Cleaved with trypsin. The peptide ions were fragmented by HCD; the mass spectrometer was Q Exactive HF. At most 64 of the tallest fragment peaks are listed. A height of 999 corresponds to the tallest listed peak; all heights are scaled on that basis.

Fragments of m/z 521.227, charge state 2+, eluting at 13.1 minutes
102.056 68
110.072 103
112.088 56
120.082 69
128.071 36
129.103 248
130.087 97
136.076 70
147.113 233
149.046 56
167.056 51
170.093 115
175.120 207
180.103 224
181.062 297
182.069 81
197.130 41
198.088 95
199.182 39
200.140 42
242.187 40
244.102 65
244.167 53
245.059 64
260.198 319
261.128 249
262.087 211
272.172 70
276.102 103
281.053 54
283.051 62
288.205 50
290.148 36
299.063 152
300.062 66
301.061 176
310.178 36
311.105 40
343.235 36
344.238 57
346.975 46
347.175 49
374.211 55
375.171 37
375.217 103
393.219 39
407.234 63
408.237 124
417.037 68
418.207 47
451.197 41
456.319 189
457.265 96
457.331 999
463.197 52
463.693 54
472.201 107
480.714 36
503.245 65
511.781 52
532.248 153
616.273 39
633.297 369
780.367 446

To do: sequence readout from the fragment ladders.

The precursor, m/z 521.227 with charge state 2+, has neutral mass 1040.439 Da.

y fragments, read from the C-terminus, starting with one water and one proton (19.018):
y1 175.120: +156.102 = R
y2 290.148: +115.028 = D
y3 418.207: +128.059 = Q
y4 532.248: +114.041 = N
y5 633.297: +101.049 = T
y6 780.367: +147.070 = F
What remains between the final y ion and the whole peptide (MH+)? 261.08 = possibly M(+15.99) + N (order not shown)

Result: [261.08]FTNQDR, incomplete where a mass is shown.

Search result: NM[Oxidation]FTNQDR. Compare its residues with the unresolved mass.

NM[Oxidation] weighs 261.078, for the gap of 261.08.
Total: 1040.435 Da calculated, 1040.439 Da from the precursor.

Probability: 99%
Fragment matches: 175.120 is y1+; 290.148 is y2+; 418.207 is y3+; 532.248 is y4+; 633.297 is y5+; 780.367 is y6+; 262.087 is b2+; 616.273 is y5-NH3+; 198.088 is b2-CH4SO+; 245.059 is b2-NH3+; 112.088 is immonium R-NH3; 120.082 is immonium F